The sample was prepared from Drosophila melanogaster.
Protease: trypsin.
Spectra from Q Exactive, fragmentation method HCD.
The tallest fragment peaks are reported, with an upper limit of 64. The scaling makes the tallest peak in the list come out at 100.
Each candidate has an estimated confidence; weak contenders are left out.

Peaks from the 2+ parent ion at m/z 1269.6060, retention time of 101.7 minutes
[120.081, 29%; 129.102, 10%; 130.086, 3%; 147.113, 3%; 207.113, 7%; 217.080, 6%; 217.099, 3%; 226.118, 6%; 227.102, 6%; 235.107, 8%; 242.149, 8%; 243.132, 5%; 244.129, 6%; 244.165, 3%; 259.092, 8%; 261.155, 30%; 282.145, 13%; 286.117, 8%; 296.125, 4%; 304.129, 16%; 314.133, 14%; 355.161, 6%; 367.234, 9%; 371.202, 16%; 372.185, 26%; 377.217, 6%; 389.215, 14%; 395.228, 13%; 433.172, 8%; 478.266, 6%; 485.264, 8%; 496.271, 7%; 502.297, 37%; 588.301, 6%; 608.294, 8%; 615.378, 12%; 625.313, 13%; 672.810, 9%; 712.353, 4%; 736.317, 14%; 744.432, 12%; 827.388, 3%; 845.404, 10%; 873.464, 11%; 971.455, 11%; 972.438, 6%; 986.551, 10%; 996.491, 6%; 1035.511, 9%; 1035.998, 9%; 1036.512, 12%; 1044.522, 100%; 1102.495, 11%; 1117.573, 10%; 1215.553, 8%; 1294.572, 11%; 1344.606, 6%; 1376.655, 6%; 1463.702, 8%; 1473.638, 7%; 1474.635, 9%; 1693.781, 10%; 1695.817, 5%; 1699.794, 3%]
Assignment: FSSEPPSLTESMQMLEEILQNK [secure, 99%]
Mods: none | Chemical formula: C109H176N26O39S2 | Calculated mass: 2537.2029 Da | Share of listed intensity explained: 68% | Bond coverage: 12 of 21 | From protein: RE33408p (egl, Q7YU43) | Residues: 858-879 | Taxon: Drosophila melanogaster | Observed mass: 2537.197 Da
Matched peaks: 147.113 -> y1, 261.155 -> y2, 389.215 -> y3, 502.297 -> y4, 615.378 -> y5, 744.432 -> y6, 873.464 -> y7, 986.551 -> y8, 1463.702 -> y12, 1044.522 -> y18^2, 235.107 -> b2, 845.404 -> b8, 129.102 -> y1-H2O, 130.086 -> y1-NH3, 244.129 -> y2-NH3, 371.202 -> y3-H2O, 372.185 -> y3-NH3, 485.264 -> y4-NH3, 1035.511 -> y18-H2O^2, 1035.998 -> y18-NH3^2, 217.099 -> b2-H2O, 304.129 -> b3-H2O, 433.172 -> b4-H2O, 827.388 -> b8-H2O, 207.113 -> a2, 217.080 -> internal-SE, 227.102 -> internal-EP, 242.149 -> internal-LQ, 243.132 -> internal-LE, 259.092 -> internal-EE, 282.145 -> internal-PPS, 296.125 -> internal-SEP-H2O, 314.133 -> internal-SEP, 395.228 -> internal-PPSL, 120.081 -> immonium F